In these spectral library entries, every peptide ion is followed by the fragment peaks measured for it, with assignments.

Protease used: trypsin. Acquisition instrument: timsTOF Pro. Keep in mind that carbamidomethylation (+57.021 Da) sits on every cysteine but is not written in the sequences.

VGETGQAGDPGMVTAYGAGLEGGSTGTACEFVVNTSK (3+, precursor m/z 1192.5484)
peak(449.233, 61) <y_4>
peak(548.302, 56) <y_5>
peak(572.263, 16) <b_6>
peak(643.308, 14) <b_7>
peak(677.310, 31)
peak(678.808, 14)
peak(686.312, 26)
peak(707.340, 10) <y_13 2+>
peak(734.352, 11)
peak(767.844, 38)
peak(769.343, 12)
peak(796.357, 22)
peak(796.442, 10)
peak(815.350, 100) <b_9>
peak(916.925, 13)
peak(929.946, 14)
peak(957.451, 10) <y_19 2+>
peak(1038.468, 11)
peak(1083.502, 35) <y_9>
peak(1100.471, 21) <b_12>
peak(1131.821, 10)
peak(1154.533, 12) <y_10>
peak(1180.869, 24)
peak(1187.868, 38)
peak(1300.579, 22) <b_14>
peak(1312.617, 12) <y_12>
peak(1591.710, 48) <b_17>
peak(1614.752, 30) <y_16>
peak(1719.756, 53) <b_19>
peak(1743.780, 22) <y_17>
peak(1834.844, 22)
peak(2018.909, 23) <b_22>
peak(2041.949, 59) <y_21>
peak(2206.010, 26)
peak(2323.021, 12)
peak(2386.070, 46)
peak(2742.224, 12)
peak(2742.262, 11)
peak(2761.259, 30) <y_28>
peak(3557.604, 76)
Chance of being right: 99%

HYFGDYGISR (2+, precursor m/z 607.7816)
peak(221.104, 2)
peak(228.114, 2)
peak(273.131, 13) <a_2>
peak(283.137, 3)
peak(301.129, 11) <b_2>
peak(320.125, 3) <internal-FGD>
peak(375.127, 2)
peak(393.139, 2) <internal-GDYG>
peak(430.182, 10) <b_3-H2O>
peak(432.258, 4) <y_4>
peak(472.228, 2)
peak(478.237, 2)
peak(513.260, 3)
peak(517.307, 5)
peak(519.307, 3)
peak(578.288, 5) <y_5-NH3>
peak(595.317, 35) <y_5>
peak(598.772, 2) <precursor-H2O 2+>
peak(602.229, 2) <b_5-H2O>
peak(618.355, 5)
peak(625.297, 4)
peak(653.293, 4)
peak(675.308, 2)
peak(688.332, 2)
peak(715.371, 2)
peak(732.388, 2)
peak(749.350, 2) <y_7-H2O>
peak(752.388, 2)
peak(767.363, 27) <y_7>
peak(767.403, 4)
peak(840.327, 8) <b_7>
peak(896.421, 2) <y_8-H2O>
peak(897.438, 3)
peak(914.433, 100) <y_8>
peak(988.497, 2)
peak(1042.471, 3)
peak(1077.497, 25) <y_9>
peak(1077.532, 4)
peak(1079.487, 2)
peak(1196.534, 4)
Chance of being right: 99%

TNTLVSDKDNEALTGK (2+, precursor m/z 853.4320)
peak(299.134, 2) <b_3-H2O>
peak(317.142, 2) <b_3>
peak(412.215, 1) <b_4-H2O>
peak(413.213, 1)
peak(418.265, 1) <y_4>
peak(430.227, 1) <b_4>
peak(489.298, 1) <y_5>
peak(529.295, 2) <b_5>
peak(616.329, 1) <b_6>
peak(732.388, 1) <y_7>
peak(736.881, 1) <y_14-H2O 2+>
peak(745.885, 2) <y_14 2+>
peak(760.312, 2)
peak(873.396, 1)
peak(974.476, 1) <b_9>
peak(1090.536, 2) <y_10>
peak(1177.568, 5) <y_11>
peak(1270.566, 2)
peak(1276.636, 2) <y_12>
peak(1390.725, 3)
peak(1401.677, 2) <b_13>
peak(1501.724, 1)
peak(1615.783, 2)
peak(1668.826, 1)
peak(1687.842, 9)
peak(1705.856, 100) <precursor>
peak(1706.749, 2)
peak(2560.019, 1)
Chance of being right: 99%